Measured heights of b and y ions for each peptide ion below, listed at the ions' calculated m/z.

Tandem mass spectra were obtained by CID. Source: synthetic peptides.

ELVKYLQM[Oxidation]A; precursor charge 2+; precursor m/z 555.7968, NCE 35
237.090   56 y2
243.134   12 b2
317.184   8 b5 2+
342.202   20 b3
365.149   56 y3
434.733   12 y7 2+
437.755   8 b7 2+
470.297   16 b4
478.233   20 y4
491.276   4 y8 2+
511.273   64 b8 2+
633.361   12 b5
641.296   60 y5
746.445   40 b6
769.391   100 y6
868.460   40 y7
874.503   44 b7

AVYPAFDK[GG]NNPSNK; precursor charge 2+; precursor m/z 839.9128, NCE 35
334.176   1 b3
431.229   4 b4
445.241   7 y4
502.266   1 b5
559.283   2 y5
560.775   3 b9 2+
589.283   2 y9 2+
624.802   1 y10 2+
649.334   2 b6
673.326   100 y6
754.860   56 y12 2+
764.361   2 b7
804.394   1 y13 2+
915.464   6 y7
1006.499   3 b8
1030.491   6 y8
1120.542   1 b9
1177.560   6 y9
1234.585   5 b10
1248.597   2 y10
1345.650   12 y11

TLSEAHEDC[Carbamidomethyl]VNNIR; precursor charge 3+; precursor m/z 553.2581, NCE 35
215.139   9 b2
402.246   1 y3
516.289   7 y4
522.209   2 b9 2+
614.280   3 y10 2+
615.357   2 y5
678.802   2 y11 2+
722.318   100 y12 2+
778.860   1 y13 2+

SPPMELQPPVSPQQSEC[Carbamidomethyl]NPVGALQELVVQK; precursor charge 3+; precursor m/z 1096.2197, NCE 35
374.240   3 y3
473.308   3 y4
542.228   1 b5
586.392   2 y5
640.882   2 y12 2+
655.312   3 b6
697.904   1 y13 2+
715.435   2 y6
783.371   32 b7
843.493   4 y7
880.423   2 b8
949.986   1 y17 2+
956.578   5 y8
1014.015   1 y18 2+
1027.615   3 y9
1062.541   13 y19 2+
1076.544   26 b10
1084.636   6 y10
1106.057   6 y20 2+
1163.577   6 b11
1183.704   1 y11
1204.118   1 y22 2+
1252.644   100 y23 2+
1280.757   7 y12
1316.674   5 y24 2+
1373.216   1 y25 2+
1388.688   2 b13
1394.800   3 y13
1437.737   1 y26 2+
1516.746   1 b14
1554.831   2 y14

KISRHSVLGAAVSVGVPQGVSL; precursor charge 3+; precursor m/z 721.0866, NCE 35
219.134   4 y2
461.285   2 b8 2+
525.314   3 b10 2+
560.833   4 b11 2+
600.335   32 y6
610.367   10 b12 2+
653.883   5 b13 2+
699.404   3 y7
703.417   20 b14 2+
709.410   7 b6
731.928   4 b15 2+
756.425   3 y8
781.462   100 b16 2+
808.479   2 b7
829.989   1 b17 2+
855.493   2 y9
894.018   12 b18 2+
922.529   24 b19 2+
942.525   3 y10
960.537   2 y20 2+
972.063   85 b20 2+
1015.579   8 b21 2+
1017.079   4 y21 2+
1041.594   1 y11

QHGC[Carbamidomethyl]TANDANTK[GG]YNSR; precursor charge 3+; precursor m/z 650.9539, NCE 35
262.151   9 y2
266.125   3 b2
323.146   1 b3
376.194   26 y3
385.156   1 b7 2+
391.201   11 y5 2+
441.725   43 y6 2+
442.669   3 b8 2+
478.188   2 b9 2+
498.746   28 y7 2+
534.265   48 y8 2+
535.209   22 b10 2+
539.257   85 y4
585.733   3 b11 2+
591.779   13 y9 2+
655.262   1 b6
684.319   15 y11 2+
706.802   5 b12 2+
734.842   15 y12 2+
781.395   30 y5
788.334   3 b13 2+
814.858   11 y13 2+
843.368   100 y14 2+
845.355   3 b14 2+
882.443   27 y6
884.332   3 b8
888.871   2 b15 2+
955.369   4 b9
996.486   22 y7
1067.523   4 y8
1069.412   2 b10
1170.459   2 b11
1182.550   1 y9

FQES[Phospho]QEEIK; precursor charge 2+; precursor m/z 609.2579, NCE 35
260.197   40 y2
276.134   100 b2
323.674   4 y5 2+
389.239   24 y3
405.177   33 b3
407.173   7 y6 2+
471.694   6 y7 2+
518.282   31 y4
535.724   36 y8 2+
572.175   28 b4
646.341   20 y5
700.234   5 b5
813.339   55 y6
829.276   17 b6
942.382   58 y7
958.319   25 b7
1070.440   4 y8
1071.403   17 b8

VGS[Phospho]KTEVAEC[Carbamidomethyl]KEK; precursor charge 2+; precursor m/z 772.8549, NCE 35
276.155   9 y2
324.096   2 b3
404.250   4 y3
452.190   6 b4
491.218   1 b9 2+
547.263   7 y9 2+
553.238   4 b5
564.281   56 y4
611.311   69 y10 2+
635.281   3 b11 2+
682.281   11 b6
693.324   31 y5
694.810   22 y11 2+
699.802   29 b12 2+
723.321   6 y12 2+
764.361   100 y6
781.349   6 b7
852.386   11 b8
863.429   38 y7
981.429   17 b9
992.472   23 y8
1093.519   36 y9
1141.459   3 b10
1221.614   4 y10
1269.554   6 b11
1398.597   2 b12